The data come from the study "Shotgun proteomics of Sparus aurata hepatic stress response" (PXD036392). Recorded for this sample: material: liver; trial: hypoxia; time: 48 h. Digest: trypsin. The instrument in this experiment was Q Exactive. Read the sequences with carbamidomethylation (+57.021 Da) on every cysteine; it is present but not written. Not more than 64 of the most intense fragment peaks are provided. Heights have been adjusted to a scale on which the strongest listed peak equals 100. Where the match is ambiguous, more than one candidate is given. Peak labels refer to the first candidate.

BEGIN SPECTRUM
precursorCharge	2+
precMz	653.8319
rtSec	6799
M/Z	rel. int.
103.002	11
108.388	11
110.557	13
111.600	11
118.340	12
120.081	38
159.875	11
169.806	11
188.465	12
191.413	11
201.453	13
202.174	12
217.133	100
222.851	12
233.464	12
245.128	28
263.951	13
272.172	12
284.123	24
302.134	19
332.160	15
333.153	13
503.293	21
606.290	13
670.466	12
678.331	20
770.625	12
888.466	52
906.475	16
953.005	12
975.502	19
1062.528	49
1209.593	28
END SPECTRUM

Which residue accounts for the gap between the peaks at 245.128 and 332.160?
The spacing of 87.032 matches serine (S), whose residue mass is 87.032.

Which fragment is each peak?
272.172 is y2 +PR; 678.331 is y5 +GYW; 888.466 is y7 +PL; 975.502 is y8 +S; 1062.528 is y9 +S; 1209.593 is y10 +F; 245.128 is b2 +PF; 332.160 is b3 +S; 217.133 is a2; 120.081 is immonium F

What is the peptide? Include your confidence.
PFSSPLGYWPR
Reliability: 99%

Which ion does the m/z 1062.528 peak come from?
m/z 1062.528 represents y9, namely the last 9 residues (SSPLGYWPR), charge 1+.

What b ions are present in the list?
b2 and b3.

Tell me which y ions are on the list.
y2, y5, y7, y8, y9 and y10.

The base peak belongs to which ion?
Assignment for m/z 217.133: a2, i.e. the first 2 residues (PF), charge 1+, minus CO.